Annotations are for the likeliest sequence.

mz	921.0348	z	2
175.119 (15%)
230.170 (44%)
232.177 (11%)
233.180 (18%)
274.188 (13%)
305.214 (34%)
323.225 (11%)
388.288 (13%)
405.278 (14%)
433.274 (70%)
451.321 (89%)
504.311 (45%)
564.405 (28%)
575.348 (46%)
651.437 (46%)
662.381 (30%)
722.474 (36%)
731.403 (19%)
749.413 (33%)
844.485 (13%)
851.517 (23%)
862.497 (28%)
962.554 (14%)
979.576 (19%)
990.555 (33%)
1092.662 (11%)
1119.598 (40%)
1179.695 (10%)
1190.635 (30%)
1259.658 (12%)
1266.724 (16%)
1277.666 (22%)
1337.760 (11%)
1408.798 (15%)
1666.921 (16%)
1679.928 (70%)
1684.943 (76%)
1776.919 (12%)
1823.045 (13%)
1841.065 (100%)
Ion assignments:
- 451.321: y1 +K(+304.21)
- 564.405: y2 +L
- 651.437: y3 +S
- 722.474: y4 +A
- 851.517: y5 +Q(+0.98)
- 979.576: y6 +Q
- 1092.662: y7 +L
- 1179.695: y8 +S
- 1266.724: y9 +S
- 1337.760: y10 +A
- 1408.798: y11 +A
- 433.274: b1 +(+304.21)-Q
- 504.311: b2 +A
- 575.348: b3 +A
- 662.381: b4 +S
- 749.413: b5 +S
- 862.497: b6 +L
- 990.555: b7 +Q
- 1119.598: b8 +Q(+0.98)
- 1190.635: b9 +A
- 1277.666: b10 +S
- 962.554: y6-NH3
- 731.403: b5-H2O
- 844.485: b6-H2O
- 1259.658: b10-H2O
- 405.278: a1
- 1841.065: prec
- 305.214: cleaved tag
Peptide matches: {"(+304.21)-QAASSLQQ(+0.98)ASLK(+304.21)": "99%"}
Mods: a TMTpro tag on the N-terminus, deamidation on Q8 and a TMTpro tag on K12
Formula: C67[13C]14H139N17[15N]4O26
Error: -0.0 ppm
Share of listed intensity explained: 74%
Bonds covered: 11 of 11
Source protein: Stress-70 protein, mitochondrial (HSPA9, P38646)
Position in protein: 635-646
Taxon: Homo sapiens
Neutral mass: 1840.055 Da
Order taken from the database: none

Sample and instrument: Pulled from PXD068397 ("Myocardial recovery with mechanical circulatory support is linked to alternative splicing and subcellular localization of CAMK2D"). The sample comes from Homo sapiens. Protease: trypsin. What were the spectra measured on? Q Exactive HF-X. Peaks come from MaxQuant's processed lists, in which most multiply charged fragments are given as 1+.